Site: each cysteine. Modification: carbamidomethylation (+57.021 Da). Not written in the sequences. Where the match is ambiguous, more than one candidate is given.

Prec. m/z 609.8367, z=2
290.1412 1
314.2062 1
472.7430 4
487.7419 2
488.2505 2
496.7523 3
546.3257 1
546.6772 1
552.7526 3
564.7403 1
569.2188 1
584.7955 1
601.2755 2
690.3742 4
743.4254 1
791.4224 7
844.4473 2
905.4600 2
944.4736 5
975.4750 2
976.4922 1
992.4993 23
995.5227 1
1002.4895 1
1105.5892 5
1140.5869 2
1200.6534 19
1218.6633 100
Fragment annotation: 690.3742 -> y5; 791.4224 -> y6; 905.4600 -> y7; 992.4993 -> y8; 496.7523 -> y8^2; 1105.5892 -> y9; 314.2062 -> b3; 743.4254 -> b6; 975.4750 -> y8-17; 487.7419 -> y8-18^2; 1218.6633 -> precursor
Suggested sequence: ILSNTK(hib)EATR
Assignment confidence: highly likely, 90%
Modified residues: hydroxyisobutyrylation on K6
Formula: C51H91N15O19
Matched intensity: 76%
Protein match: Inter-alpha-trypsin inhibitor heavy chain H5 (Itih5, Q8BJD1)
Position in protein: 419-428
Organism: Mus musculus
Observed mass: 1217.659 Da
Stretches of unproven order: E7-R10

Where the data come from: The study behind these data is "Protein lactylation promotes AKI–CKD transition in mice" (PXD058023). The sample comes from Mus musculus. Sample details: material: kidney. Proteins were cut into peptides with trypsin. Run on timsTOF Pro. The peak lists were processed by MaxQuant, which moves fragments of known charge to their 1+ m/z.